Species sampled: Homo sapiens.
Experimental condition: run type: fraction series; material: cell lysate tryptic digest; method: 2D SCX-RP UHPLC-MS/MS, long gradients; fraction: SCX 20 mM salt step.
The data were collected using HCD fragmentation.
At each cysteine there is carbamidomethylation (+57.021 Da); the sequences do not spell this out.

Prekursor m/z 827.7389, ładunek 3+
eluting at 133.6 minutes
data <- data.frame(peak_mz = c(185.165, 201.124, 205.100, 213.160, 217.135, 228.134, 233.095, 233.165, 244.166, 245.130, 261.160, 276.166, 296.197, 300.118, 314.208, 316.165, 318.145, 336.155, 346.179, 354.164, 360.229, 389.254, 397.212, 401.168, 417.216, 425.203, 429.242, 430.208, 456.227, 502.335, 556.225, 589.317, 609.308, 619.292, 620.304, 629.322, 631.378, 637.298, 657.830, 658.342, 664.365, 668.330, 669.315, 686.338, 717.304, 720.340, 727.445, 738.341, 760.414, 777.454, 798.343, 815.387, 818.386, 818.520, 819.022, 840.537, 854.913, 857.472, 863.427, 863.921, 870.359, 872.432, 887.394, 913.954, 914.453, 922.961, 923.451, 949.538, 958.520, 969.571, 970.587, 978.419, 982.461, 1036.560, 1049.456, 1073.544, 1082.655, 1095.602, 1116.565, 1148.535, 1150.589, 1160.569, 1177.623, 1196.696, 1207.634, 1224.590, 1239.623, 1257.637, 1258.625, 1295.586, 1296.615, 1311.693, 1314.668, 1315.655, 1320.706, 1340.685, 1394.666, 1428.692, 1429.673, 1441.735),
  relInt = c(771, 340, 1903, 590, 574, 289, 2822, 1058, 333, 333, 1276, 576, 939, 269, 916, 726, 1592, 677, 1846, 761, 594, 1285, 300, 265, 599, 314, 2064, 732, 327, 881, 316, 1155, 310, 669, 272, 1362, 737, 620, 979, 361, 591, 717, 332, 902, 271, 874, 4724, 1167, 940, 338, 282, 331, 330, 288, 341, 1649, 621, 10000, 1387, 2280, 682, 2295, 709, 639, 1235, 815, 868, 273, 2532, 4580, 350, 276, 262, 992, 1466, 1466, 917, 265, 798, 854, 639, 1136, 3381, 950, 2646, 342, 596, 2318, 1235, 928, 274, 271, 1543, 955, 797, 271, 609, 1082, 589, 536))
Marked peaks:
| m/z | ion |
|---|---|
| 205.100 | a2 |
| 217.135 | int. ML-CO |
| 233.095 | b2 |
| 245.130 | int. ML |
| 276.166 | y2 |
| 300.118 | int. PSD |
| 316.165 | int. PFA |
| 346.179 | b3 |
| 389.254 | y3 |
| 401.168 | int. PSDT |
| 417.216 | b4 |
| 429.242 | y7++ |
| 430.208 | int. PFAN |
| 456.227 | b5-H2O |
| 502.335 | y4 |
| 609.308 | a6 |
| 619.292 | b6-H2O |
| 620.304 | y11-H2O++ |
| 629.322 | y11++ |
| 631.378 | y5 |
| 637.298 | b6 |
| 657.830 | y12++ |
| 720.340 | b7-H2O |
| 738.341 | b7 |
| 760.414 | y6 |
| 815.387 | y15-NH3++ |
| 857.472 | y7 |
| 863.427 | y16-H2O++ |
| 863.921 | y16-NH3++ |
| 872.432 | y16++ |
| 913.954 | y17-H2O++ |
| 914.453 | y17-NH3++ |
| 922.961 | y17++ |
| 958.520 | y8 |
| 982.461 | b9 |
| 1073.544 | y9 |
| 1116.565 | y21-NH3++ |
| 1160.569 | y10 |
| 1224.590 | b12 |
| 1239.623 | y11-H2O |
| 1257.637 | y11 |
| 1314.668 | y12 |
| 1428.692 | y13 |
Putative IDs:
- TMLAGYTPFANGPSDTPEEILTR	confident, 99%
Calculated monoisotopic mass: 2480.1893 Da; Precursor mass error: +2.2 ppm; Intensity explained: 52%; Bonds covered: 18 of 22; From protein: Ribosomal protein S6 kinase alpha-1 (RPS6KA1, Q15418); Protein's organism: Homo sapiens; Observed mass: 2480.195 Da; Residues the ladder does not order: T1-M2, G5-Y6, P8-F9, T22-R23